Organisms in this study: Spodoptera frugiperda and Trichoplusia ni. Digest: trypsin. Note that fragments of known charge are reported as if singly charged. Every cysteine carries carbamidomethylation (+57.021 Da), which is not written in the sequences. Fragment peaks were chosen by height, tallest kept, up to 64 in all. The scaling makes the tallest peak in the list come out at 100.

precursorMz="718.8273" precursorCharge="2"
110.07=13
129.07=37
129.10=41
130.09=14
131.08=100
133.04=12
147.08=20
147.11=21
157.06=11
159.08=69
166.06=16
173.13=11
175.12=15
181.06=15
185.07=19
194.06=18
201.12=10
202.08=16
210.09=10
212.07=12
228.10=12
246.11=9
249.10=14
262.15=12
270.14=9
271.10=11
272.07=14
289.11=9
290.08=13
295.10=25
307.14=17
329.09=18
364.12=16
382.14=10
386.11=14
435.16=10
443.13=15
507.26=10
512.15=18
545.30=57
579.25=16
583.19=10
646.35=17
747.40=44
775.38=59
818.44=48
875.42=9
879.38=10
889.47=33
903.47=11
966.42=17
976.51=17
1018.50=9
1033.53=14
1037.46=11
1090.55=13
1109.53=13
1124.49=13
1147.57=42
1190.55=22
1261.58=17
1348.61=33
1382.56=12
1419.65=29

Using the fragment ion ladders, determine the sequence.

With a charge of 2+, the precursor at m/z 718.8273 amounts to 1435.640 Da as a neutral molecule.

Take water plus a proton (19.018) as the start and read the y series from the C-terminus:
y1 175.12: +156.10 = R
y2 262.15: +87.03 = S
y ion 545.30: +283.15 = a gap that could be P + W
y ion 646.35: +101.05 = T
y ion 747.40: +101.05 = T
y ion 818.44: +71.04 = A
y ion 889.47: +71.03 = A
y ion 976.51: +87.04 = S
y ion 1033.53: +57.02 = G
y ion 1090.55: +57.02 = G
y ion 1147.57: +57.02 = G
Subtract the last y ion from the whole peptide (MH+): 289.08 = a gap that could be C(+57.02) + E

From these steps alone: [289.08]GGGSAATT[283.15]SR.

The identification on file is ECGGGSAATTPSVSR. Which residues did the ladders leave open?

289.08 Da is EC(+57.02), whose residues add up to 289.073.
283.15 Da is PSV, whose residues add up to 283.153.
Peptide mass: 1435.636 Da (calculated).

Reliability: 99%
Labelled peaks: 175.12 is y1, 262.15 is y2, 545.30 is y5, 646.35 is y6, 747.40 is y7, 818.44 is y8, 889.47 is y9, 976.51 is y10, 1033.53 is y11, 1090.55 is y12, 1147.57 is y13, 290.08 is b2, 272.07 is b2-H2O, 329.09 is b3-H2O, 386.11 is b4-H2O, 443.13 is b5-H2O, 202.08 is int. GGS, 133.04 is C(cam) immonium